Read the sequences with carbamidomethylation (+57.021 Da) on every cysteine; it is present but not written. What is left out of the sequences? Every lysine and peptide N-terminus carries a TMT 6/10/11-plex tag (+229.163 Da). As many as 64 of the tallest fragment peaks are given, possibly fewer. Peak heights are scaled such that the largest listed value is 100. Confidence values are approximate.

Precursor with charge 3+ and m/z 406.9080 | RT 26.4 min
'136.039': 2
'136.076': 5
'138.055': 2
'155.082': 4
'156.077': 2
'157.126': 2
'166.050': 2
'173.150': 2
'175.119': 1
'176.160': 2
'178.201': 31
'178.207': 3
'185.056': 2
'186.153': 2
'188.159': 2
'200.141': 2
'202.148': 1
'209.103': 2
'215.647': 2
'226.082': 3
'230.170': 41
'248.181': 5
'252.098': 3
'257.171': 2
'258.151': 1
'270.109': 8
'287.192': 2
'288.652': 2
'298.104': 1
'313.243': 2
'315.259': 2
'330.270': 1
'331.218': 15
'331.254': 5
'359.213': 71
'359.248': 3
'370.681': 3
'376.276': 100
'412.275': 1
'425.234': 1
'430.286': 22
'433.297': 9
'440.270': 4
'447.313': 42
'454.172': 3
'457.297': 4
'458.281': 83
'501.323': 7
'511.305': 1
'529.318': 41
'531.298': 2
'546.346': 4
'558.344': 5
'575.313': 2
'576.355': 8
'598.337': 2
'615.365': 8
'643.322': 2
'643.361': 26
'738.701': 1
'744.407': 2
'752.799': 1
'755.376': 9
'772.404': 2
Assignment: EVANEAK - 98%
Modifications: only the fixed ones; Chemical formula: C47[13C]8H93N11[15N]2O17; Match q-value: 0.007; From protein: Polymeric immunoglobulin receptor (Pigr, O70570); Protein positions: 262-268; Neutral mass: 1217.702 Da
Assignments: y2-NH3++ 215.65; whole tag 230.17; a1+ 331.22; b1+ 359.21; y1-NH3+ 359.25; y1+ 376.28; a2+ 430.29; b2-H2O+ 440.27; y2+ 447.31; b2+ 458.28; a3+ 501.32; b3-H2O+ 511.31; b3+ 529.32; y3-H2O+ 558.34; y3+ 576.36; a4+ 615.37; b4+ 643.36; y5-NH3+ 744.41; b5-NH3+ 755.38; b5+ 772.40

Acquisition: Organism of origin: Mus musculus. Sample conditions: run type: fraction series; material: liver; genotype: Hlcs floxed; time: 24 h fasted; tmt mix: eGFP-injected control and iCre-injected Hlcs liver knockout; fraction: 21. Proteolysis was carried out with trypsin. The spectra come from Orbitrap Fusion Lumos, and fragmentation was by HCD.